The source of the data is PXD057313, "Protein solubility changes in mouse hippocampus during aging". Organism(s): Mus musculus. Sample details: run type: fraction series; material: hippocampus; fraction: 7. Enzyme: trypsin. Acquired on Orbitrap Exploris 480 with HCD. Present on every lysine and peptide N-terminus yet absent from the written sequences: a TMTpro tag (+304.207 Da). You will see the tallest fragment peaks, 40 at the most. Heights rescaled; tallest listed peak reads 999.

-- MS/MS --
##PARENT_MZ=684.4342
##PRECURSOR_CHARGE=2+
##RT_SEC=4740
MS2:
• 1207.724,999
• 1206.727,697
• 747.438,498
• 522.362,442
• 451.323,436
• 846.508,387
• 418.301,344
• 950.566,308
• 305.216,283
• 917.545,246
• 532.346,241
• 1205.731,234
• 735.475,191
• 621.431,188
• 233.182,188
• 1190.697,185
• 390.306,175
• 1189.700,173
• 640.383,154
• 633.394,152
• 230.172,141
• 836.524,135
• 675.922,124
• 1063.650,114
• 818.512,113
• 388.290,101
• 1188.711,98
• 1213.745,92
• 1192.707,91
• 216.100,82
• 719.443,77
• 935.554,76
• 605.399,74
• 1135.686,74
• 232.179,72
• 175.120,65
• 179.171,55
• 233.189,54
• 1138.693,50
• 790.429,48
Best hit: LNTNVAK 99%
Mods: only the fixed ones
Calculated monoisotopic mass: 1366.8429 Da
Precursor mass error: +8.0 ppm
Intensity explained: 54%
Neutral mass: 1366.854 Da
What each peak is: 216.100 -> internal NT, 305.216 -> cleaved tag, 390.306 -> a1, 418.301 -> b1, 451.323 -> y1, 522.362 -> y2, 532.346 -> b2, 605.399 -> a3, 621.431 -> y3, 633.394 -> b3, 675.922 -> parent-NH3(2+), 719.443 -> a4, 735.475 -> y4, 747.438 -> b4, 818.512 -> y5-H2O, 836.524 -> y5, 846.508 -> b5, 917.545 -> b6, 950.566 -> y6